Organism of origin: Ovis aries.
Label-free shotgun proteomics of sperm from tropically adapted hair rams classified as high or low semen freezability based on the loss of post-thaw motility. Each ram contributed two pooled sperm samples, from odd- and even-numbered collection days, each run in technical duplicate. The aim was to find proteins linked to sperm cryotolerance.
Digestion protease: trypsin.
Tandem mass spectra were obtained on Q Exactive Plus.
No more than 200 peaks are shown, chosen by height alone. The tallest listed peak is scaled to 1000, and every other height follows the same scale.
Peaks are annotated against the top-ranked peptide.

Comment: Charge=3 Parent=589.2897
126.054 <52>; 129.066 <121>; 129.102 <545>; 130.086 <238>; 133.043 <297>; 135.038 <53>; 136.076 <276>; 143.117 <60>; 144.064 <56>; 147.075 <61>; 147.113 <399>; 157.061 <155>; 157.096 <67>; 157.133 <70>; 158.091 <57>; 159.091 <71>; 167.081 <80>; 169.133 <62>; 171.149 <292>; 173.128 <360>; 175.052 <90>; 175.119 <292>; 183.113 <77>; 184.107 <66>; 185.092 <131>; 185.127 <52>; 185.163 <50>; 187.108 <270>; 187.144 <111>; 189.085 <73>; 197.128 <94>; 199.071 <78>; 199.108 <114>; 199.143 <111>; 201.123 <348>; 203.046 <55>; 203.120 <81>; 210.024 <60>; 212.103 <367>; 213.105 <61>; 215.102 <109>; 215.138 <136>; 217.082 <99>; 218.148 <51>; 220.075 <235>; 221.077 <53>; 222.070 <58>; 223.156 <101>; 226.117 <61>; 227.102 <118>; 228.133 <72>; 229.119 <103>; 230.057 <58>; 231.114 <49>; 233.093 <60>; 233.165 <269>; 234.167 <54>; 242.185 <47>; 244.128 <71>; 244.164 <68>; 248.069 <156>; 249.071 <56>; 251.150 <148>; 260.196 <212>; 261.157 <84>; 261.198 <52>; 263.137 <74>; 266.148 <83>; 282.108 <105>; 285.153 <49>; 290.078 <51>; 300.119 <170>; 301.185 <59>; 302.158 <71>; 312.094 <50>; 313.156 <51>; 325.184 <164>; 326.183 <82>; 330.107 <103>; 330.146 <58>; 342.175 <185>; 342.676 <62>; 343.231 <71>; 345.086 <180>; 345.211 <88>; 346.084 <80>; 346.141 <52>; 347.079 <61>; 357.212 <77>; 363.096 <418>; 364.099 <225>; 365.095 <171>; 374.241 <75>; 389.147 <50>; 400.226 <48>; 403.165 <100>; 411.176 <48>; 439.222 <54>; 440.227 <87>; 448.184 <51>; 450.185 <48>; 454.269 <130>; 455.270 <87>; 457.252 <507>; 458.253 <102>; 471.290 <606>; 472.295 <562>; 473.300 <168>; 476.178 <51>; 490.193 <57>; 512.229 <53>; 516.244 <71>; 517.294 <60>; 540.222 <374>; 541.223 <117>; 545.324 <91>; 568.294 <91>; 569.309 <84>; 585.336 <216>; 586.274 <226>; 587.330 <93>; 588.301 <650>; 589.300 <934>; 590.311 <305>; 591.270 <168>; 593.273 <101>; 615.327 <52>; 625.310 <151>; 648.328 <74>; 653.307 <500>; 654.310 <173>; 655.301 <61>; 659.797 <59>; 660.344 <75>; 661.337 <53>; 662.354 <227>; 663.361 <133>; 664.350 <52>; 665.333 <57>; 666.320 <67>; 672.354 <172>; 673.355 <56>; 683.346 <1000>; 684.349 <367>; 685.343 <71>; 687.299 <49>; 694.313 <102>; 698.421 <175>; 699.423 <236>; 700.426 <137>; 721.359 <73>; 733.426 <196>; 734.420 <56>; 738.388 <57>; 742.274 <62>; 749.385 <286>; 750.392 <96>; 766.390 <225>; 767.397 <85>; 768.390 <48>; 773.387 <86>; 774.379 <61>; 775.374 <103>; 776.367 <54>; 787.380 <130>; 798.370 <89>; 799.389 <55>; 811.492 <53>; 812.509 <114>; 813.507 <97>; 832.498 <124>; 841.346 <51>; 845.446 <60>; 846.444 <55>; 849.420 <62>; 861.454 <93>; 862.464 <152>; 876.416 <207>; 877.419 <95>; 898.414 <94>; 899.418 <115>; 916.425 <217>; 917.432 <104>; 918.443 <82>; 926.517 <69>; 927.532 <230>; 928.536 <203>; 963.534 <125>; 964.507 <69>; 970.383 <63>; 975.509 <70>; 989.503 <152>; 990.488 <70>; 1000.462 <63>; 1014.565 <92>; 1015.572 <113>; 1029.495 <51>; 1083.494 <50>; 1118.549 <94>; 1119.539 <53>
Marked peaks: 175.119 y1+ +R; 400.226 y4+ +GPA; 457.252 y5+ +G; 683.346 y7+ +PE; 342.175 y7++; 798.370 y8+ +D; 899.418 y9+ +T; 1000.462 y10+ +T; 251.150 b2+ +HL; 411.176 b3+ +C(+57.02); 540.222 b4+ +E; 653.307 b5+ +I; 766.390 b6+ +L; 655.301 b11++; 158.091 y1-NH3+; 326.183 y3-NH3+; 440.227 y5-NH3+; 665.333 y7-H2O+; 666.320 y7-NH3+; 849.420 b7-H2O+; 223.156 a2+; 512.229 a4+; 625.310 a5+; 212.103 GGP internal; 226.117 GPA internal; 403.165 LC(+57.02)E internal; 516.244 LC(+57.02)EI internal; 133.043 imm. C(cam); 213.105 GGP internal iso1; 342.676 y7++ iso1; 458.253 y5+ iso1; 541.223 b4+ iso1; 654.310 b5+ iso1; 684.349 y7+ iso1; 767.397 b6+ iso1
Assignment: HLC(+57.02)EILTTDPEGGPAR
Match confidence: 99%
Next best: none in contention
Modified residues: carbamidomethylation on C3
Calculated monoisotopic mass: 1764.8465 Da
Error: +0.4 ppm
Bond coverage: 11 of 15
Order not fixed by the main ion series: H1-L2, P10-E11, G13-A15